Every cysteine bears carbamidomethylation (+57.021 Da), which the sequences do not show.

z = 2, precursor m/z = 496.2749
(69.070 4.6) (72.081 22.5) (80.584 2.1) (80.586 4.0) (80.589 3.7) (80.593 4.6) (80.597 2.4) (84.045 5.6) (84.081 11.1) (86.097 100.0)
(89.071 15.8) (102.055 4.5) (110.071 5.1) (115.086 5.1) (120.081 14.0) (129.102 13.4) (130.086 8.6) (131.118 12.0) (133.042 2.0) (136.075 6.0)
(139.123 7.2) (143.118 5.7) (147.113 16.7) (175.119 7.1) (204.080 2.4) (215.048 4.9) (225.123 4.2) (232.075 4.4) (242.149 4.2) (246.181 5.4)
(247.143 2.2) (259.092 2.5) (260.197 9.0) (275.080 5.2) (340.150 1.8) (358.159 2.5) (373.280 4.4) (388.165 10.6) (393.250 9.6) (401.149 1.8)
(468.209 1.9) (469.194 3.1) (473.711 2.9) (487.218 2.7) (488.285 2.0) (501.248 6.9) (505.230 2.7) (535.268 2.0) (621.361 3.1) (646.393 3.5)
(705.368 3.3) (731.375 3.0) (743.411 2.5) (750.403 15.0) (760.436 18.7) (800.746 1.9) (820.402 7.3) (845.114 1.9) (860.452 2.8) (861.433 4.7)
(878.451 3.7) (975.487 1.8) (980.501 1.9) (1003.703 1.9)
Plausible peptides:
* IQEEVFVK, probability 99%
Modifications: none
Elemental formula: C46H74N10O14
Precursor mass error: -3.4 ppm
Matched intensity: 56%
Protein match: Rab-related GTP-binding protein (G4VK66)
Order not shown by the fragments: I1-Q2, E4-V5
What each peak is: imm L/I = 86.097; imm V = 72.081; y1 = 147.113; y6 = 750.403; imm F = 120.081; y1-18 = 129.102; imm K-17 = 84.081; y3 = 393.250; y1-17 = 130.086; imm E-18 = 84.045; y2 = 246.181; y7-17 = 861.433; imm E = 102.055; b2 = 242.149; b2-17 = 225.123; y5 = 621.361; y7-18 = 860.452; int(EEVF) = 505.230; int(EE) = 259.092; int(EEV) = 358.159; int(VF) = 247.143; int(EEV-18) = 340.150

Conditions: Source species: Schistosoma mansoni. Sample conditions: material: esophageal fragment of adult worm; time: adult, 45 days after mouse infection. Proteins were proteolysed with trypsin. Spectra from Q Exactive HF.